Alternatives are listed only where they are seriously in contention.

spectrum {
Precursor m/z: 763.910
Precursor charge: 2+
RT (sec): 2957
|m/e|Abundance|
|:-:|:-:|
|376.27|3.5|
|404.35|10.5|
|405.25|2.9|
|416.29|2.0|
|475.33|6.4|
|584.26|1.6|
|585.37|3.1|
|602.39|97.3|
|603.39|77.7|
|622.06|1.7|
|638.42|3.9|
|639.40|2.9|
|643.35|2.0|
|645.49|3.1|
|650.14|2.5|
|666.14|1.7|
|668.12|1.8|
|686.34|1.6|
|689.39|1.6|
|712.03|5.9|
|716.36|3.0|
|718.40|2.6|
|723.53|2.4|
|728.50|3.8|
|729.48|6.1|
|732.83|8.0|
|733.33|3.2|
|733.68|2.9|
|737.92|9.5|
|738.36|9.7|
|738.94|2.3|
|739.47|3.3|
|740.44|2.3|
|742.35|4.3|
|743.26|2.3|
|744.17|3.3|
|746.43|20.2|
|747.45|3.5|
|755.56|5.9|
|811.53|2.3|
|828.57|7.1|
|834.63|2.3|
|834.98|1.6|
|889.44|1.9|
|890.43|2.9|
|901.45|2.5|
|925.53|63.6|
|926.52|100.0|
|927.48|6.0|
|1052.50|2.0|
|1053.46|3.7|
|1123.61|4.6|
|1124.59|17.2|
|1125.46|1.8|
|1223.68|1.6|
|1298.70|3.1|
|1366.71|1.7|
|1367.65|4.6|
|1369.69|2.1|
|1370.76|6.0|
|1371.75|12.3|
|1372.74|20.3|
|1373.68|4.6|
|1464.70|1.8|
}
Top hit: (tmtpro)-VAYTADPTQTR
Estimated probability: 0.99
Mods: a TMTpro tag on the N-terminus | Monoisotopic mass: 1525.8061 Da | Protein: Aminopeptidase N (KY5_1178, A0A291Q3X4) | Location: 141-151 | Species: Streptomyces formicae | Residues the ladder does not order: V1-A2, A5-D6, P7-R11
Annotated peaks: y5 = 602.39, b2 = 475.33, b3 = 638.42, b4 = 739.47, b6 = 925.53, y5-NH3 = 585.37, a1 = 376.27, b1 or y3 = 404.35

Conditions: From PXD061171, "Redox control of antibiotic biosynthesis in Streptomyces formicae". The biological material was derived from Streptomyces formicae. Sample conditions: material: whole-cell biomass; medium: SFM agar; time: 5 days growth. The proteins underwent trypsin digestion. These are CID spectra acquired on Orbitrap Eclipse. Fragment tolerance: 0.5 m/z.